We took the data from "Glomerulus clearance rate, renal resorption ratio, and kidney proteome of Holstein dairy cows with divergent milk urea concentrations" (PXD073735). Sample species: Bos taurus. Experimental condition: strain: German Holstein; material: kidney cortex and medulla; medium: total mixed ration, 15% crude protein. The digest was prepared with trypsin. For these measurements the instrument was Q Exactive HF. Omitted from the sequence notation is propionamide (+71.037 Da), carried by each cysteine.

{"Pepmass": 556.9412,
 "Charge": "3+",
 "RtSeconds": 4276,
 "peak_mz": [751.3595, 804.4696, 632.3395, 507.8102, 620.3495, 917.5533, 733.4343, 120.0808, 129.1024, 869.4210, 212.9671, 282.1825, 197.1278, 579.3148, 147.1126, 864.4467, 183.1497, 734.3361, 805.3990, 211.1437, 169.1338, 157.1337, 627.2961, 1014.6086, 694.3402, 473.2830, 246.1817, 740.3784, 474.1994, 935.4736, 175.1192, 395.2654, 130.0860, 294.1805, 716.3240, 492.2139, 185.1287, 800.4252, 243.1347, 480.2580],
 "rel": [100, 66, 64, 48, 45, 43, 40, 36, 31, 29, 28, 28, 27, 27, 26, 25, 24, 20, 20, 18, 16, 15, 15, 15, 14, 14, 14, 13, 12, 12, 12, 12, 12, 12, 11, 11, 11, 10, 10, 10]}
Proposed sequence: M(ox)GTSVLEALGDGEFVK (confidence 99%)
Modifications: oxidation on M1; Explained intensity: 38%; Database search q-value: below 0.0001; Order not fixed by the main ion series: M1-V5, L6-E7, G12-E13
Explained peaks: 147.1126 (y1) | 246.1817 (y2) | 197.1278 (y3++) | 579.3148 (y5) | 694.3402 (y6) | 751.3595 (y7) | 864.4467 (y8) | 935.4736 (y9) | 492.2139 (b5) | 734.3361 (b7) | 129.1024 (y1-H2O) | 130.0860 (y1-NH3) | 474.1994 (b5-H2O) | 716.3240 (b7-H2O) | 120.0808 (F immonium)
Further peaks fit a co-eluting peptide: KFGIADPAEIM(ox)WFK (3+), giving 294.1805 (y2) | 480.2580 (y3) | 627.2961 (y4) | 632.3395 (b6) | 740.3784 (y5) | 800.4252 (b8) | 869.4210 (y6)